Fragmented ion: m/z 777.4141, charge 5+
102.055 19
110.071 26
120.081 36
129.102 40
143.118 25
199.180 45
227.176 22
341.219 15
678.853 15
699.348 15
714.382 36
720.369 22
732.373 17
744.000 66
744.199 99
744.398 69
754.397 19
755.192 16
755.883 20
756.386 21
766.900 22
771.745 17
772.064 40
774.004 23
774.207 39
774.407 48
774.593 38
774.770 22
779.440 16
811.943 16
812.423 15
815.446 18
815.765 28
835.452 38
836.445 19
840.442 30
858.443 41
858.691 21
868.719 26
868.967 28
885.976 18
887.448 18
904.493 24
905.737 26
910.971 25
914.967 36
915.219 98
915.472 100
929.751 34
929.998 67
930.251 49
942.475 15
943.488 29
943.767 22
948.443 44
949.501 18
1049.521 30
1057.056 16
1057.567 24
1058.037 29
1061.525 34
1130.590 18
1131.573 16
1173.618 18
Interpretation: LLNISDRFVDHEALFSQEVNKDLLEQLQQRER (confidence 0.90)
Molecular formula: C169H272N50O55
Bond coverage: 13 of 31
Protein: Uncharacterized protein (Amuc_2123, B2UPQ4)
Residues: 244-275
Residues whose order the peaks leave open: I4-V9, S16-Q17, N20-K21, D22-R32
Annotated peaks:
102.055 19 = imm. E
110.071 26 = imm. H
120.081 36 = imm. F
129.102 40 = unassigned
143.118 25 = unassigned
199.180 45 = a2
227.176 22 = b2
341.219 15 = b3
678.853 15 = unassigned
699.348 15 = y5-NH3
714.382 36 = y11 2+
720.369 22 = b12 2+
732.373 17 = unassigned
744.000 66 = unassigned
744.199 99 = unassigned
744.398 69 = unassigned
754.397 19 = unassigned
755.192 16 = unassigned
755.883 20 = b13 2+
756.386 21 = b13 2+ isotope
766.900 22 = unassigned
771.745 17 = unassigned
772.064 40 = unassigned
774.004 23 = p-NH3 5+
774.207 39 = p-NH3 5+ isotope
774.407 48 = p-NH3 5+ 2nd isotope
774.593 38 = unassigned
774.770 22 = unassigned
779.440 16 = unassigned
811.943 16 = unassigned
812.423 15 = b14 2+
815.446 18 = y20 3+
815.765 28 = unassigned
835.452 38 = y13 2+
836.445 19 = unassigned
840.442 30 = unassigned
858.443 41 = y21 3+
858.691 21 = unassigned
868.719 26 = unassigned
868.967 28 = unassigned
885.976 18 = b15 2+
887.448 18 = unassigned
904.493 24 = unassigned
905.737 26 = unassigned
910.971 25 = unassigned
914.967 36 = unassigned
915.219 98 = unassigned
915.472 100 = unassigned
929.751 34 = unassigned
929.998 67 = unassigned
930.251 49 = unassigned
942.475 15 = y23 3+
943.488 29 = unassigned
943.767 22 = unassigned
948.443 44 = unassigned
949.501 18 = y15 2+
1049.521 30 = b18-NH3 2+
1057.056 16 = y17 2+
1057.567 24 = unassigned
1058.037 29 = b18 2+
1061.525 34 = unassigned
1130.590 18 = y18 2+
1131.573 16 = unassigned
1173.618 18 = b10

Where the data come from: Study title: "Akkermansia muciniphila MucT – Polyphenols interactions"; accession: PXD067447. The biological material was derived from Akkermansia muciniphila ATCC BAA-835. Sample conditions: strain: MucT (ATCC BAA-835); material: cells; medium: basal medium; treatment: vehicle control; time: 21 h. Cleaved with trypsin. Recorded with HCD fragmentation (instrument: Orbitrap Exploris 480).